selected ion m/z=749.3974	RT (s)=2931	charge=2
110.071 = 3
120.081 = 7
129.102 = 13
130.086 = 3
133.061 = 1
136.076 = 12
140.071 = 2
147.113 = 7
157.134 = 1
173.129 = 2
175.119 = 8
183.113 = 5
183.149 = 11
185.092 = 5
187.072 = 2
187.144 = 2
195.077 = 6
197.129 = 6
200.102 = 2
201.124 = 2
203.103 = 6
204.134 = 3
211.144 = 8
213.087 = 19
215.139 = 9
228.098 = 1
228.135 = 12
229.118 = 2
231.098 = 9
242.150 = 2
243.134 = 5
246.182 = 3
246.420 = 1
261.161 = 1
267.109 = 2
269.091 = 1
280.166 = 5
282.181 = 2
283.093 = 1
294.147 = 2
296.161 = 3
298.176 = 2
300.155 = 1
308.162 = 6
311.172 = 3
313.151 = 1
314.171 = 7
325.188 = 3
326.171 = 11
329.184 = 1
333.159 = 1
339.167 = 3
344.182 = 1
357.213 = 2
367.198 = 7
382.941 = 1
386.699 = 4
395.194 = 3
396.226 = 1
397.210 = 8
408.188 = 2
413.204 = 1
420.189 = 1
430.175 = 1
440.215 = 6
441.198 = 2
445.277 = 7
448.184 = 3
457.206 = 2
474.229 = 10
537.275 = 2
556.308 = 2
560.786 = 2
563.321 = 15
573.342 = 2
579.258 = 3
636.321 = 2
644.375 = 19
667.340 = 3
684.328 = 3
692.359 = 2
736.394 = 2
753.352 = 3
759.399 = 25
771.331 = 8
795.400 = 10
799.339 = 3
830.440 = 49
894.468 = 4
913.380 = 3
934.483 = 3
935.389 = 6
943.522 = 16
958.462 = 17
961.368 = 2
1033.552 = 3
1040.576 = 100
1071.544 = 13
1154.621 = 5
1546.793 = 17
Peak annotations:
y1 +K	147.113
y2 +V	246.182
y4 +AQ	445.277
y5 +Q	573.342
y6 +A	644.375
y7 +N[Deamidated]	759.399
y8 +A	830.440
y9 +L	943.522
y10 +P	1040.576
y11 +N	1154.621
b2 +ET	231.098
b3 +L	344.182
y1-H2O	129.102
y1-NH3	130.086
y3-NH3	357.213
y5-NH3	556.308
b2-H2O	213.087
b3-H2O	326.171
b4-H2O	440.215
b4-NH3	441.198
a2	203.103
PL-CO internal	183.149
AN[Deamidated] internal	187.072
TL-CO internal	187.144
TL-H2O internal	197.129
AQ internal	200.102
PL internal	211.144
TL internal	215.139
LN internal	228.135
PLA internal	282.181
LAN[Deamidated] internal	300.155
TLN-H2O internal	311.172
LNP internal	325.188
TLN internal	329.184
NPLA internal	396.226
PLAN[Deamidated] internal	397.210
Possible peptides:
#1 ETLNPLAN[Deamidated]AQAQVK 99%
Modifications: deamidation on N8; Molecular formula: C64H108N18O23; Precursor mass error: -2.2 ppm; Explained intensity: 59%; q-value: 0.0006; Precursor neutral mass: 1496.780 Da

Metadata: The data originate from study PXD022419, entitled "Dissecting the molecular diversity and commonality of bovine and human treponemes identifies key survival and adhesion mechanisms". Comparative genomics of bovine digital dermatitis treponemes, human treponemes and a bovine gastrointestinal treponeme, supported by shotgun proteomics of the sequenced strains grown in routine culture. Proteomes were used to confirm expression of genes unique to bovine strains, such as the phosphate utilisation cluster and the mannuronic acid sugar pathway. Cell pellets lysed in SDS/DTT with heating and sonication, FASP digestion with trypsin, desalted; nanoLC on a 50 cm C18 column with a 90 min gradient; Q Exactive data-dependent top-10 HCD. Proteins were cut into peptides with trypsin. MS instrument: Q Exactive.